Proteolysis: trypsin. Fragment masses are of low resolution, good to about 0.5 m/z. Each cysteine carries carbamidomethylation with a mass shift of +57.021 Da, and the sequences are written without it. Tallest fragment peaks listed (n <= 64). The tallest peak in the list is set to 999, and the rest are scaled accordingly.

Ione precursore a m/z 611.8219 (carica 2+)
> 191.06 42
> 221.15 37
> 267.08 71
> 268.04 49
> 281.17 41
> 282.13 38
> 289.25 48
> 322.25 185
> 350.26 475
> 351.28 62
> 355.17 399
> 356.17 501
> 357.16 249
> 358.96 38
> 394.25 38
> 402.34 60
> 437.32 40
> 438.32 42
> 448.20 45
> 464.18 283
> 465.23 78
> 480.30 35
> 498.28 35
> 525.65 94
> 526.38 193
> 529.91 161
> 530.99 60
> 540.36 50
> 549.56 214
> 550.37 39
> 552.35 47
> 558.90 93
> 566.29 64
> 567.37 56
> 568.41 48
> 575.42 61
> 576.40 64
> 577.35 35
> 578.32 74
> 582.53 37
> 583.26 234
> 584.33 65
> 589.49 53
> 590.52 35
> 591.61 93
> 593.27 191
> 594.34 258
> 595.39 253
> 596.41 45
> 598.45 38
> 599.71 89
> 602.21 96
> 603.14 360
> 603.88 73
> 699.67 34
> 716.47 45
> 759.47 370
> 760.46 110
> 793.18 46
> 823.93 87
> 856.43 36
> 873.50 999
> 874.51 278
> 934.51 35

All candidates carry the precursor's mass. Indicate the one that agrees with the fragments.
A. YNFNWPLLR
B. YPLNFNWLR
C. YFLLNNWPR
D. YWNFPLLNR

YWNFPLLNR, candidate D. In terms of matched b and y ions, the counts are 2 for A, 1 for B, 1 for C and 9 for D.

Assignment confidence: 98%
Interpreted peaks: 873.50 [y7] | 350.26 [b2] | 759.47 [y6] | 603.14 [p-H2O 2+] | 464.18 [b3] | 874.51 [y7 isotope] | 594.34 [b4-NH3 or y5-H2O] | 583.26 [a4] | 593.27 [b4-H2O] | 322.25 [a2] | 760.46 [y6 isotope] | 465.23 [b3 isotope] | 351.28 [b2 isotope] | 402.34 [y3] | 289.25 [y2] | 856.43 [y7-NH3] | 498.28 [y4-NH3] | 934.51 [b7]